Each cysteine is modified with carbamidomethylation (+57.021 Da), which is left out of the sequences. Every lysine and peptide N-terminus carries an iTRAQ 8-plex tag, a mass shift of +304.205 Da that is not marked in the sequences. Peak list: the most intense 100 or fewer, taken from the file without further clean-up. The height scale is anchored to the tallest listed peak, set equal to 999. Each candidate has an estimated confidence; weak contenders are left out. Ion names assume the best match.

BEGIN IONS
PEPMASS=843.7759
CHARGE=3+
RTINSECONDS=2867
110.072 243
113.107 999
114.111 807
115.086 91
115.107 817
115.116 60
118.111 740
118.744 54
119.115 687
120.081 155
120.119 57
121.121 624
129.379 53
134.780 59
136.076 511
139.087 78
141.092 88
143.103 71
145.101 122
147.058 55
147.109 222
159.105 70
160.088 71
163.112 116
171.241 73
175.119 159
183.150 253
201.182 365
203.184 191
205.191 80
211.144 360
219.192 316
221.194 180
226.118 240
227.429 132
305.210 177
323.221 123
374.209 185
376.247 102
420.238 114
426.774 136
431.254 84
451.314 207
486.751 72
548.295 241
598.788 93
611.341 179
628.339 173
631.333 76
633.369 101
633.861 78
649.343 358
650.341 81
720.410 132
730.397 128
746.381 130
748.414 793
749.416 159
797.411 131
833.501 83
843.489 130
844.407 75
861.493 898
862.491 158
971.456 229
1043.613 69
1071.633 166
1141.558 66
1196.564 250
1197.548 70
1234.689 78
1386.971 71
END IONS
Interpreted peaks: 113.107 reporter, 114.111 reporter, 115.107 reporter, 115.116 reporter, 118.111 reporter, 119.115 reporter, 120.119 reporter, 121.121 reporter, 136.076 imm. Y, 305.210 cleaved tag, 376.247 b1+, 451.314 y1+, 548.295 b3+, 611.341 y2+, 631.333 b4-H2O+, 649.343 b4+, 650.341 b4+ M+1, 720.410 a5+, 730.397 b5-H2O+, 748.414 b5+, 749.416 b5+ M+1, 797.411 y4+, 833.501 a6+, 861.493 b6+, 862.491 b6+ M+1, 1071.633 b8+, 1234.689 b9+
Plausible peptides:
  AGDTVIPLYIPQCGECK | 99%
Mods: only the fixed ones
Molecular formula: C97[13C]14H181N27[15N]2O33S2
Calculated mass: 2528.3228 Da
Error: -6.7 ppm
Share of listed intensity explained: 61%
Bonds covered: 10 of 16

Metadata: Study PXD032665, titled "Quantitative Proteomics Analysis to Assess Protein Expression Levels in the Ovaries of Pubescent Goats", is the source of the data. Species of origin: Capra hircus. The sample: strain: Anhui white goat; material: ovary; itraq mix: prepubertal and pubertal ovaries. Protein digestion was performed with trypsin. The mass spectrometer was Q Exactive HF.